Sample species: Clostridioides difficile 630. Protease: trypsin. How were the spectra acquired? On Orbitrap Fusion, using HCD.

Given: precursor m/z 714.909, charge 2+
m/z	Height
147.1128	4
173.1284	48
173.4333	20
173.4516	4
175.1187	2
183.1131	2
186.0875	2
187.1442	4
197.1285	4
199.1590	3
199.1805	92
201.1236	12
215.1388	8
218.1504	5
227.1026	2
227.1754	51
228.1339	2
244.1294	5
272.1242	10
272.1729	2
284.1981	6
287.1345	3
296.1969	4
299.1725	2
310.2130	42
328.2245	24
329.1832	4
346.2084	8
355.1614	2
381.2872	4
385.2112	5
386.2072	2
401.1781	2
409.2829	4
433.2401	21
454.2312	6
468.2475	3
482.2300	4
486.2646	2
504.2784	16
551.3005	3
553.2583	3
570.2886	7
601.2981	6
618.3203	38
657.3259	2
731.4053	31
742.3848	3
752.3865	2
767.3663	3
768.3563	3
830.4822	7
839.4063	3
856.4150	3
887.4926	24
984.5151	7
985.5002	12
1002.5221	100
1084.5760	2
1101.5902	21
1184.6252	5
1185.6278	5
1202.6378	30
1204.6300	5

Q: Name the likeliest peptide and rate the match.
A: IITVN[+0.9840]GVINASQAK
ID confidence: 0.99

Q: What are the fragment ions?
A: 147.1128 is y1; 186.0875 is int NA; 187.1442 is int IT-CO; 197.1285 is int IT-H2O; 199.1805 is a2; 201.1236 is y2-NH3; 215.1388 is int IT; 218.1504 is y2; 227.1754 is b2; 228.1339 is int IN; 272.1242 is int VN[+0.9840]G; 287.1345 is int ASQ; 299.1725 is int INA; 310.2130 is b3-H2O; 328.2245 is b3; 329.1832 is y3-NH3; 346.2084 is y3; 385.2112 is int N[+0.9840]GVI; 401.1781 is int NASQ; 409.2829 is b4-H2O; 433.2401 is y4; 486.2646 is y5-H2O; 504.2784 is y5; 551.3005 is y11^2+; 601.2981 is y6-NH3; 618.3203 is y6; 731.4053 is y7; 887.4926 is y9; 984.5151 is y10-H2O; 985.5002 is y10-NH3; 1002.5221 is y10; 1101.5902 is y11; 1184.6252 is y12-H2O; 1185.6278 is y12-H2O iso1; 1202.6378 is y12

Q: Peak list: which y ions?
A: y1, y2, y3, y4, y5, y6, y7, y9, y10, y11 and y12.

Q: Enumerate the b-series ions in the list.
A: b2 and b3.

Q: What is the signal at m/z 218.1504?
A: The ion observed at m/z 218.1504 is y2. It represents the last 2 residues (AK), charge 1+.